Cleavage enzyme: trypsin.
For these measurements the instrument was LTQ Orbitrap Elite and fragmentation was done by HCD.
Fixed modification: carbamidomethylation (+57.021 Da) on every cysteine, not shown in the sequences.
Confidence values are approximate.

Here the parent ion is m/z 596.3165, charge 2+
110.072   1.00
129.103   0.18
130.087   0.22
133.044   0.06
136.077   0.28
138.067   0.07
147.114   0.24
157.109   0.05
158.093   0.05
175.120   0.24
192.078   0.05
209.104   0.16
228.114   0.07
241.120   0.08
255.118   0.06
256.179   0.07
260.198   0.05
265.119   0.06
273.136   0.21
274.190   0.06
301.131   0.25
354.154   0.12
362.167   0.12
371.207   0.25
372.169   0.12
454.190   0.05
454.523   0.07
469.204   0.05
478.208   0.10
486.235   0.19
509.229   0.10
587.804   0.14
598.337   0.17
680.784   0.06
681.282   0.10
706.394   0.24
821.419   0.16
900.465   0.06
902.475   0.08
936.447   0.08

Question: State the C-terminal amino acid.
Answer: Residue: arginine (R).

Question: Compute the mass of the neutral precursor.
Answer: In daltons, 1190.618, from (m/z − 1.00728) × 2.

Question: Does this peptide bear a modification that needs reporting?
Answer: Yes, it has deamidation on N3.

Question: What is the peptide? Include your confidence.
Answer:
1) RVN(deam)DYPTAVR (confidence 90%)

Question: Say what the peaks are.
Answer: 136.08 is Y immonium; 157.11 is y1-H2O; 158.09 is y1-NH3; 175.12 is y1; 256.18 is b2; 274.19 is y2; 371.21 is b3; 469.20 is b4-NH3; 486.24 is b4; 587.80 is precursor-NH3 2+; 706.39 is y6; 821.42 is y7; 936.45 is y8